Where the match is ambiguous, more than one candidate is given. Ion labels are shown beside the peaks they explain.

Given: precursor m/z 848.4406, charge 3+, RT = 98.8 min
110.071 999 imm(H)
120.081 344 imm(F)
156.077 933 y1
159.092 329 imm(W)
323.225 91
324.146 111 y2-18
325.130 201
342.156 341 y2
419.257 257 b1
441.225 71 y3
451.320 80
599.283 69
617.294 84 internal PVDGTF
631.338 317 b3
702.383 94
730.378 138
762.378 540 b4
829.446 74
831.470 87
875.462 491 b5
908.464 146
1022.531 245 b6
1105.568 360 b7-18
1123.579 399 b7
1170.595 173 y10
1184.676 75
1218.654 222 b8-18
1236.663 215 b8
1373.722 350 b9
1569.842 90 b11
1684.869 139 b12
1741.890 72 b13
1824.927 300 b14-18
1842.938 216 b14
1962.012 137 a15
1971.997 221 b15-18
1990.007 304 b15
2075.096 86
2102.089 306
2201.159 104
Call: (+304.21)-NPDMLFTIHPVDGTFLVWH
Confidence: almost certain, 99%
Close rivals: none in contention
Modified residues: a TMTpro tag on the N-terminus
Monoisotopic mass: 2542.3003 Da
Precursor neutral mass: 2542.300 Da

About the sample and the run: Sampled organism(s): Rattus norvegicus. Recorded for this sample: material: hippocampus; time: young adult (8 weeks old at start); tmt mix: ethanol gavage and water gavage rats; fraction: 10. The proteins had been digested by trypsin. Acquired on Q Exactive HF.